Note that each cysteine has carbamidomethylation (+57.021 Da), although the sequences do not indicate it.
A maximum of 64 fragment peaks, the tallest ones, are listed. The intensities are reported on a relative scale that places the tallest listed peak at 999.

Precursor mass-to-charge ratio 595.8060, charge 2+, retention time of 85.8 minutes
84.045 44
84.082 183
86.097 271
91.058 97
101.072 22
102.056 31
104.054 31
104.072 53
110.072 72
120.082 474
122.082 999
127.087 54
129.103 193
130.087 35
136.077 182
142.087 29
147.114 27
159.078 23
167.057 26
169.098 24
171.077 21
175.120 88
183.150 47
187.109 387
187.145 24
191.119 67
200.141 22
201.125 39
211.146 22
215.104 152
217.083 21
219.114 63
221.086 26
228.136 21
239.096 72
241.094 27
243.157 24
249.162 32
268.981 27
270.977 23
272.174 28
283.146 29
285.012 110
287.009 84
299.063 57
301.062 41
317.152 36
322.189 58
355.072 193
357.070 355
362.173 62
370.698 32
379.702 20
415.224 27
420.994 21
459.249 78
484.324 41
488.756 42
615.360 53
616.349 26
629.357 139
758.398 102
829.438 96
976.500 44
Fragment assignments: {"175.120": "y1", "322.189": "y2", "459.249": "y3", "629.357": "y5", "758.398": "y6", "379.702": "y6++", "829.438": "y7", "415.224": "y7++", "976.500": "y8", "488.756": "y8++", "215.104": "b2", "362.173": "b3", "370.698": "y6-H2O++", "187.109": "a2", "84.045": "imm. E-H2O", "86.097": "imm. L/I", "102.056": "imm. E", "110.072": "imm. H", "120.082": "imm. F"}
Best candidate: DVFAEGLHFR
Confidence in the match: 0.99
Molecular formula: C55H79N15O15 | Theoretical neutral mass: 1189.5880 Da | Error: +7.9 ppm | Precursor neutral mass: 1189.597 Da | Residues the ladder does not order: D1-V2, G6-L7

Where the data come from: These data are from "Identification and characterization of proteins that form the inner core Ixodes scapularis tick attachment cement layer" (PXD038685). The study's record names Ixodes scapularis and Oryctolagus cuniculus. Experimental condition: extract: urea protein extract, trypsin digest. Enzyme used for proteolysis: trypsin. Instrument of acquisition: Q Exactive HF.